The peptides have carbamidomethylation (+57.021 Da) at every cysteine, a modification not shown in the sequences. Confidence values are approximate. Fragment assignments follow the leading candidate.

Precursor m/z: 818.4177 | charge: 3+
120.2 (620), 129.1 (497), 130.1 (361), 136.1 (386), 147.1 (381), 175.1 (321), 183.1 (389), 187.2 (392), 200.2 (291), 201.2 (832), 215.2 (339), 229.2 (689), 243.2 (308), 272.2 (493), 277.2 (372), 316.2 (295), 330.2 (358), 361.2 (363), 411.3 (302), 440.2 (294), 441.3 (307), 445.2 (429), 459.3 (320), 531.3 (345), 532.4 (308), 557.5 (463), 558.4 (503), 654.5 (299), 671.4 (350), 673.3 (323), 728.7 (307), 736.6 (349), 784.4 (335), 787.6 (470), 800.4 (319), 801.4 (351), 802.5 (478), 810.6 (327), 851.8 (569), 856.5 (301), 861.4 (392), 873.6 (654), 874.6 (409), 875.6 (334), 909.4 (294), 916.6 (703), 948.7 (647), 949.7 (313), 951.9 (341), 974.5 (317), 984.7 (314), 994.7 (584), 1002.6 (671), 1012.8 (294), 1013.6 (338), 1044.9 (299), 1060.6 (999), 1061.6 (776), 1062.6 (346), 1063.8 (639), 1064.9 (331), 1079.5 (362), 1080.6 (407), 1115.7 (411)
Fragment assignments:
y1 +K 147.1
y3 +TL 361.2
y5 +PV 557.5
y6 +N 671.4
y9 +PEY 1060.6
y15 2+ 948.7
y16 2+ +E 1012.8
y17 2+ +T 1063.8
b2 +LD 229.2
b5 +VTE 558.4
b13 2+ 810.6
a2 201.2
y6-NH3 or y11-H2O 2+ 654.5
F immonium 120.2
Y immonium 136.1
y9 M+1 1061.6
ID: LDVTEFLYFQHPEYNPVTLK
How sure: 99%
Other candidates: -
PTMs: none; Formula: C117H169N25O33; Share of listed intensity explained: 32%; Backbone bonds with an ion: 10 of 19

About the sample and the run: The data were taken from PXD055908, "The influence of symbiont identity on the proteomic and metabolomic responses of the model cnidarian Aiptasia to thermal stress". The sample analysed here came from Exaiptasia diaphana. Sample details: material: host tissue fraction (symbionts removed). Cleavage enzyme: trypsin. Instrument: Orbitrap Fusion Lumos (fragmentation by HCD). MS2 resolution: low (0.5 m/z tolerance).